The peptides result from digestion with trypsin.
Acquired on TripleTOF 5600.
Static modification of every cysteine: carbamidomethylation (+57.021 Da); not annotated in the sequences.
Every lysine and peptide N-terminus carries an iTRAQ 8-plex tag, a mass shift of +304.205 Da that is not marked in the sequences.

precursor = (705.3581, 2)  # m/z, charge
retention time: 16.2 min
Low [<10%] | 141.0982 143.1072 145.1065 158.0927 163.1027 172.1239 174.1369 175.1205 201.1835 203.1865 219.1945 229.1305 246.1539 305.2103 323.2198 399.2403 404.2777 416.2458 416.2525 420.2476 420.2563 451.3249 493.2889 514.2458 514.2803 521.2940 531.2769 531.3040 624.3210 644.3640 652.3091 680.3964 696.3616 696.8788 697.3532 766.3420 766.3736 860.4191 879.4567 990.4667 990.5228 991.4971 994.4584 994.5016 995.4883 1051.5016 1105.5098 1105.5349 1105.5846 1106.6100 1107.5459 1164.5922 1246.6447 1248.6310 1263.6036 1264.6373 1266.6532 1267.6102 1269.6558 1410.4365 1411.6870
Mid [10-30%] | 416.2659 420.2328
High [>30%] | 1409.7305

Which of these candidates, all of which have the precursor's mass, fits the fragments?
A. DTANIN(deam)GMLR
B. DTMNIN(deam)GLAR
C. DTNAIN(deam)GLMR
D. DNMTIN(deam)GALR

B, DTMNIN(deam)GLAR. For the b and y ions, the match counts are 5 for A, 11 for B, 5 for C and 8 for D.

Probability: 99%
Peak assignments: 158.0927 (y1-NH3); 175.1205 (y1); 229.1305 (y2-NH3); 246.1539 (y2); 399.2403 (y4-NH3); 416.2659 (y4); 420.2328 (b1); 493.2889 (a2); 521.2940 (b2); 624.3210 (a3); 644.3640 (y6); 696.3616 (precursor-H2O^2+); 766.3736 (b4); 879.4567 (b5); 990.5228 (y9); 1051.5016 (b7); 1164.5922 (b8)